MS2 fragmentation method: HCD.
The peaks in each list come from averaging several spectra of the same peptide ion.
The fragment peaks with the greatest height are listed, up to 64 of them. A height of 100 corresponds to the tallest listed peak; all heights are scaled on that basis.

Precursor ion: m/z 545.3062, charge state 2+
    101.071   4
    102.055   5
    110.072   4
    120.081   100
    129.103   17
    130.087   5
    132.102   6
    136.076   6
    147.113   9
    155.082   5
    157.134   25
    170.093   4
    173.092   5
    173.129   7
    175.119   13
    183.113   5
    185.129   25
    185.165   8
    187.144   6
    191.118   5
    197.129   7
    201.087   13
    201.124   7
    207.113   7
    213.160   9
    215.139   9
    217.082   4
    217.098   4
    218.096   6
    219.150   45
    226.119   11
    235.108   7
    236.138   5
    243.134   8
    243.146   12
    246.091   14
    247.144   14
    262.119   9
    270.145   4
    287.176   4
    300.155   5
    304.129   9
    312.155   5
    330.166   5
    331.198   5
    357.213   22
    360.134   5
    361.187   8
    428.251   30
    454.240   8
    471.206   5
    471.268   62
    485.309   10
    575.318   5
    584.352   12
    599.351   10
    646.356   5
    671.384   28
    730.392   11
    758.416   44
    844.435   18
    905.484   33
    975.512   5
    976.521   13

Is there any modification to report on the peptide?
No, none.

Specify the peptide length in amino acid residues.
Residues: 11.

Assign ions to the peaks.
  120.081 Imm-F
  157.134 a2
  173.129 SL-28 internal
  175.119 y1
  183.113 SL-18 internal
  185.129 b2
  201.124 SL internal
  207.113 FS-28 internal
  217.098 FS-18 internal
  226.119 PAG internal
  235.108 FS internal
  236.138 y5(2+)
  454.240 y5-17
  471.268 y5
  584.352 y6
  671.384 y7
  758.416 y8
  905.484 y9
  976.521 y10

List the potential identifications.
LAFSSLPAGAR - 99%

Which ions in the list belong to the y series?
y1, y5, y6, y7, y8, y9 and y10.

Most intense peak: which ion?
The peak at m/z 120.081 belongs to Imm-F, i.e. the immonium ion of phenylalanine.